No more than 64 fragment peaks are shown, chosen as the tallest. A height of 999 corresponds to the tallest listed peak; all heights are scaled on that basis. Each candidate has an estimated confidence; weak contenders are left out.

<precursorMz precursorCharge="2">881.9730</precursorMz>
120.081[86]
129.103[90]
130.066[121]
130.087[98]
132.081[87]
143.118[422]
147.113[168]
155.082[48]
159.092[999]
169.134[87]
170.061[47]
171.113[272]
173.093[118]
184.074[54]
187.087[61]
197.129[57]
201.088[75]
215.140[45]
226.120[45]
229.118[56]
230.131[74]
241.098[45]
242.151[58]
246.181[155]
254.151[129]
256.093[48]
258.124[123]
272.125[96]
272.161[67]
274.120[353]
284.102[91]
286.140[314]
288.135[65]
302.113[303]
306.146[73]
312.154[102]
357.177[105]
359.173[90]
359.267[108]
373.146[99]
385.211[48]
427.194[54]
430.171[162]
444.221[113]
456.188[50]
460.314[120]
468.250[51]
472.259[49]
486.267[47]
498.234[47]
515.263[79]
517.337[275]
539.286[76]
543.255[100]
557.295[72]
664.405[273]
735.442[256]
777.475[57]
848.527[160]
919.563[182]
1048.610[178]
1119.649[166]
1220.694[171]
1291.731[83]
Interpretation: GIDWATAEALAFGTLVK
Chance of being right: 0.99
Mods: none
Elemental formula: C82H127N19O24
Monoisotopic mass: 1761.9301 Da
Precursor mass error: +0.7 ppm
Share of listed intensity explained: 78%
Backbone bonds with an ion: 15 of 16
From protein: 2-oxoglutarate dehydrogenase, mitochondrial (tca-7, Q7SC30)
Organism: Neurospora crassa
Measured neutral mass: 1761.931 Da
Ions assigned:
m/z 120.081: F immonium
m/z 129.103: y1-H2O
m/z 130.087: y1-NH3
m/z 143.118: a2
m/z 147.113: y1
m/z 155.082: internal-AT-H2O
m/z 159.092: W immonium
m/z 171.113: b2
m/z 173.093: internal-AT
m/z 197.129: internal-TL-H2O
m/z 201.088: internal-AE
m/z 215.140: internal-TL
m/z 229.118: internal-ID
m/z 230.131: internal-WA-CO
m/z 246.181: y2
m/z 254.151: internal-GTL-H2O
m/z 258.124: internal-WA
m/z 272.125: internal-AEA
m/z 272.161: internal-GTL
m/z 274.120: internal-DW-CO
m/z 286.140: b3
m/z 288.135: internal-FGT-H2O
m/z 302.113: internal-DW
m/z 306.146: internal-FGT
m/z 359.173: internal-WAT
m/z 359.267: y3
m/z 385.211: internal-AEAL
m/z 460.314: y4
m/z 515.263: a5
m/z 517.337: y5
m/z 543.255: b5
m/z 664.405: y6
m/z 735.442: y7
m/z 848.527: y8
m/z 919.563: y9
m/z 1048.610: y10
m/z 1119.649: y11
m/z 1220.694: y12
m/z 1291.731: y13

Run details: The analysed material came from Neurospora crassa. Sample conditions: strain: FGSC 2489; genotype: wild type; medium: Vogel's salts, pre-grown on 2% sucrose; treatment: D-xylose; dose: 2 mM; time: 2 minute. Enzymatic digestion was performed using trypsin. For these measurements the instrument was Q Exactive.